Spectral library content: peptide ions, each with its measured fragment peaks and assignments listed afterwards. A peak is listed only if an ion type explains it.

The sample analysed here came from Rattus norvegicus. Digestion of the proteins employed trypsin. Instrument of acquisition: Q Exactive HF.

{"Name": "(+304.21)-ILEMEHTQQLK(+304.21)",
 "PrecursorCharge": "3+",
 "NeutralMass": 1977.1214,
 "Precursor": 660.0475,
 "peakList": [[110.071, 100.0, "immonium H"], [305.215, 55.1, "whole tag"], [418.299, 18.5, "b1"], [451.320, 68.0, "y1"], [529.818, 4.5, "y6^2"], [531.383, 9.8, "b2"], [564.404, 26.9, "y2"], [675.434, 6.9, "y3-NH3"], [692.463, 17.5, "y3"], [791.466, 20.5, "b4"], [802.506, 2.8, "y4-H2O"], [803.495, 9.1, "y4-NH3"], [820.522, 14.3, "y4"], [892.514, 6.9, "a5"], [920.508, 56.4, "b5"], [921.570, 13.0, "y5"], [1029.575, 8.1, "a6"], [1040.618, 6.4, "y6-H2O"], [1057.568, 23.6, "b6"], [1058.637, 3.4, "y6"], [1130.620, 5.7, "a7"], [1140.605, 15.8, "b7-H2O"], [1158.615, 12.0, "b7"], [1258.678, 2.9, "a8"], [1268.662, 7.6, "b8-H2O"], [1286.671, 6.8, "b8"], [1386.738, 3.0, "a9"], [1414.732, 10.9, "b9"]]}
Conf.: 99%

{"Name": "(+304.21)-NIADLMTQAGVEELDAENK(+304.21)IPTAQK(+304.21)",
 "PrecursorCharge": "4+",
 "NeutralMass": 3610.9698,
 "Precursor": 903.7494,
 "peakList": [[200.103, 2.4, "int QA"], [229.118, 2.3, "int DL"], [230.114, 7.7, "int TQ"], [259.092, 2.9, "int EE"], [301.150, 2.4, "int TQA"], [305.215, 8.6, "whole tag"], [357.175, 2.6, "int AGVE"], [419.257, 4.0, "b1"], [451.320, 22.5, "y1"], [532.342, 7.3, "b2"], [547.353, 4.9, "int NK(+304.21)"], [562.352, 2.2, "y2-NH3"], [579.379, 8.4, "y2"], [603.379, 9.7, "b3"], [650.416, 11.3, "y3"], [660.436, 4.6, "int NK(+304.21)I"], [676.396, 4.2, "int ENK(+304.21)"], [718.406, 50.5, "b4"], [747.433, 5.7, "int AENK(+304.21)"], [751.464, 6.0, "y4"], [789.481, 4.5, "int ENK(+304.21)I"], [803.495, 2.3, "a5"], [830.499, 3.6, "y5-H2O"], [831.490, 60.7, "b5"], [848.516, 100.0, "y5"], [961.601, 7.4, "y6"], [962.531, 39.2, "b6"], [1045.568, 17.7, "b7-H2O"], [1063.579, 26.2, "b7"], [1173.627, 10.8, "b8-H2O"], [1191.637, 11.9, "b8"], [1244.661, 5.1, "b9-H2O"], [1262.675, 34.0, "b9"], [1301.684, 4.8, "b10-H2O"], [1319.697, 15.9, "b10"], [1393.904, 4.7, "y7"], [1418.765, 6.7, "b11"], [1507.948, 8.5, "y8"], [1636.991, 5.7, "y9"], [1708.027, 10.5, "y10"], [1823.053, 13.0, "y11"], [1936.141, 7.7, "y12"], [2065.181, 6.3, "y13"], [2194.225, 10.7, "y14"], [2350.314, 9.3, "y16"], [2421.351, 4.2, "y17"]]}
Conf.: 99%

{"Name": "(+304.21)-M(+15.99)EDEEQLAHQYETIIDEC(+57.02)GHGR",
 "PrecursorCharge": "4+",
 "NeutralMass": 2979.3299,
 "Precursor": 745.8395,
 "peakList": [[110.071, 48.0, "immonium H"], [175.119, 11.2, "y1"], [232.140, 11.5, "y2"], [369.199, 8.0, "y3"], [374.120, 6.9, "int EDE"], [426.221, 22.0, "y4"], [502.179, 5.8, "int DEEQ"], [586.251, 36.7, "y5"], [697.285, 18.0, "y6-H2O"], [715.295, 73.0, "y6"], [813.296, 5.9, "y7-NH3"], [830.321, 100.0, "y7"], [943.406, 98.9, "y8"], [1056.489, 38.5, "y9"], [1140.519, 5.8, "y10-NH3"], [1157.537, 39.8, "y10"], [1286.579, 28.7, "y11"], [1630.765, 15.3, "b11-CH4SO"], [1860.849, 9.7, "b13-CH4SO"], [1906.840, 9.4, "b13-H2O"], [2548.142, 9.2, "b19-CH4SO"]]}
Conf.: 99%

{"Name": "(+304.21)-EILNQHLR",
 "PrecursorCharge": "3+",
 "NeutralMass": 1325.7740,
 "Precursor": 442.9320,
 "peakList": [[110.071, 33.6, "immonium H"], [112.087, 2.6, "immonium R-NH3"], [157.109, 1.1, "y1-H2O"], [158.093, 3.2, "y1-NH3"], [175.119, 28.4, "y1"], [213.135, 5.0, "y3^2"], [223.155, 2.5, "int HL-CO"], [228.134, 1.5, "int LN"], [243.109, 1.0, "int NQ"], [251.152, 6.6, "int HL"], [266.125, 1.3, "int QH"], [271.177, 2.6, "y2-NH3"], [288.203, 20.0, "y2"], [305.215, 14.8, "whole tag"], [380.168, 3.7, "int NQH"], [406.263, 10.1, "a1"], [408.236, 5.9, "y3-NH3"], [425.262, 24.4, "y3"], [434.257, 100.0, "b1"], [493.252, 2.6, "int LNQH"], [519.347, 15.6, "a2"], [529.331, 2.1, "b2-H2O"], [535.311, 6.1, "y4-H2O"], [536.294, 15.6, "y4-NH3"], [547.342, 74.8, "b2"], [553.321, 18.3, "y4"], [632.430, 2.1, "a3"], [650.338, 18.6, "y5-NH3"], [660.426, 16.8, "b3"], [667.364, 48.8, "y5"], [746.474, 1.3, "a4"], [763.422, 7.7, "y6-NH3"], [774.467, 9.2, "b4"], [780.448, 15.7, "y6"], [876.509, 3.5, "y7-NH3"], [885.499, 1.6, "b5-NH3"], [893.532, 7.9, "y7"], [902.527, 3.3, "b5"]]}
Conf.: 99%

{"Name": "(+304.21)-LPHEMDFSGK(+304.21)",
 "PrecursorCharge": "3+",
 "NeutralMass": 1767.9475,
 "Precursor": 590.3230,
 "peakList": [[110.071, 100.0, "immonium H"], [120.081, 15.7, "immonium F"], [305.215, 31.2, "whole tag"], [326.709, 12.3, "b3^2"], [364.162, 3.8, "int PHE"], [390.304, 8.3, "a1"], [391.230, 9.2, "b4^2"], [418.299, 76.1, "b1"], [451.320, 49.3, "y1"], [508.342, 23.3, "y2"], [515.354, 29.7, "b2"], [595.375, 31.0, "y3"], [652.410, 2.7, "b3"], [742.444, 4.9, "y4"], [857.470, 3.0, "y5"]]}
Conf.: 99%

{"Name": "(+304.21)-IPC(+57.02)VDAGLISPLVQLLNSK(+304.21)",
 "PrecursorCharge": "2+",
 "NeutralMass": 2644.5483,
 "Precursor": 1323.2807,
 "peakList": [[211.144, 1.2, "int PL"], [258.091, 4.5, "int PC(+57.02)"], [298.176, 1.3, "int ISP"], [305.214, 19.7, "whole tag"], [310.213, 1.2, "int PLV"], [357.158, 4.8, "int PC(+57.02)V"], [357.177, 1.4, "int DAGL"], [390.304, 35.3, "a1"], [397.244, 1.1, "int SPLV"], [418.298, 100.0, "b1"], [438.271, 2.7, "int PLVQ"], [451.320, 10.4, "y1"], [472.186, 8.0, "int PC(+57.02)VD"], [538.352, 15.4, "y2"], [543.223, 2.7, "int PC(+57.02)VDA"], [551.355, 2.3, "int PLVQL"], [600.245, 3.7, "int PC(+57.02)VDAG"], [635.368, 1.8, "y3-NH3"], [647.388, 1.8, "a3"], [652.395, 23.6, "y3"], [664.440, 1.6, "int PLVQLL"], [675.382, 6.2, "b3"], [746.455, 4.0, "a4"], [765.479, 18.6, "y4"], [774.449, 7.8, "b4"], [878.564, 14.8, "y5"], [889.477, 14.2, "b5"], [960.514, 7.2, "b6"], [988.611, 1.2, "y6-H2O"], [989.598, 6.5, "y6-NH3"], [1006.622, 17.6, "y6"], [1017.535, 11.6, "b7"], [1102.624, 3.7, "a8"], [1105.693, 8.3, "y7"], [1130.620, 18.4, "b8"], [1215.710, 1.2, "a9"], [1218.776, 1.2, "y8"], [1243.705, 16.4, "b9"], [1298.805, 4.0, "y9-NH3"], [1312.726, 3.8, "b10-H2O"], [1315.829, 24.8, "y9"], [1330.736, 11.0, "b10"], [1385.839, 3.7, "y10-NH3"], [1402.860, 21.2, "y10"], [1498.921, 1.3, "y11-NH3"], [1515.943, 6.0, "y11"], [1540.873, 2.2, "b12"], [1629.029, 1.4, "y12"], [1639.941, 2.3, "b13"], [1686.050, 3.4, "y13"], [1757.085, 3.8, "y14"], [1768.002, 1.3, "b14"], [1872.111, 1.7, "y15"]]}
Conf.: 99%